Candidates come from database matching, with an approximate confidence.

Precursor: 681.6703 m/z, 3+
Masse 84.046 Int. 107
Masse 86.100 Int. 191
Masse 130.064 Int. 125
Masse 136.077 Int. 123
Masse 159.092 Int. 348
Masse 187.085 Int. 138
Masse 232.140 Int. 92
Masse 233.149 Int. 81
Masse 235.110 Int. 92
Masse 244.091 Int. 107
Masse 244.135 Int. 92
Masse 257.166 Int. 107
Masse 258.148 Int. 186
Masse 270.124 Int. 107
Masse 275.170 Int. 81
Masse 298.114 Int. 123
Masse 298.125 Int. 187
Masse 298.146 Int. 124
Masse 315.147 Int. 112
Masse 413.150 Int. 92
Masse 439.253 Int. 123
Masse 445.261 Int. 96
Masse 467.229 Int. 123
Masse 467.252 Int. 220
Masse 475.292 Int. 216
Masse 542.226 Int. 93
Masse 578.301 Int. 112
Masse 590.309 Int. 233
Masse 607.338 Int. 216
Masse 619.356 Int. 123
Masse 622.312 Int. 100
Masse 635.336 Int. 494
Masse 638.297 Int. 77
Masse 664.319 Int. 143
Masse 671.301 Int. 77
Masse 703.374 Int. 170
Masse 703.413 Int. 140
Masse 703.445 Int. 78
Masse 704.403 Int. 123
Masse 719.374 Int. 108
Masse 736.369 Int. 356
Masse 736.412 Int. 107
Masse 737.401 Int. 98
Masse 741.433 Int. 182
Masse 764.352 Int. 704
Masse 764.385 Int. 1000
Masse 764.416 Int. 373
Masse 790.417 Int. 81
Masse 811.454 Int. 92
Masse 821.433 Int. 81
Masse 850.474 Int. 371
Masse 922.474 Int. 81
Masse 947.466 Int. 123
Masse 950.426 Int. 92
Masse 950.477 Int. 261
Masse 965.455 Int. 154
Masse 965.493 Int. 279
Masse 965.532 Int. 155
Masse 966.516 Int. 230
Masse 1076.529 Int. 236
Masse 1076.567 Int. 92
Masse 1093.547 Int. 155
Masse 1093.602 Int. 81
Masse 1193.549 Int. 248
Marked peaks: 275.170 is y2 +QK, 475.292 is y4 +SL, 590.309 is y5 +D, 703.413 is y6 +L, 850.474 is y7 +F, 965.493 is y8 +D, 1093.547 is y9 +Q, 467.252 is b3 +RFY, 635.336 is b5 +PA, 764.385 is b6 +E, 950.477 is b7 +W, 1193.549 is b9 +QD, 258.148 is y2-NH3, 947.466 is y8-H2O, 1076.529 is y9-NH3, 467.229 is b7-NH3(2+), 439.253 is a3, 607.338 is a5, 84.046 is imm E-H2O, 86.100 is imm L/I, 136.077 is imm Y, 159.092 is imm W
Best hit: RFYPAEWQDFLDSLQK 99%
Modified residues: none | Elemental formula: C96H135N23O27 | Calculated monoisotopic mass: 2041.9898 Da | Organism: Homo sapiens | Order taken from the database: R1-Y3, P4-A5, S13-L14, Q15-K16

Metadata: The sample was obtained from Homo sapiens. Recorded for this sample: material: induced pluripotent stem cells; strain: 32R1-P32. The proteins were cleaved with trypsin. Acquisition was done on TripleTOF 5600.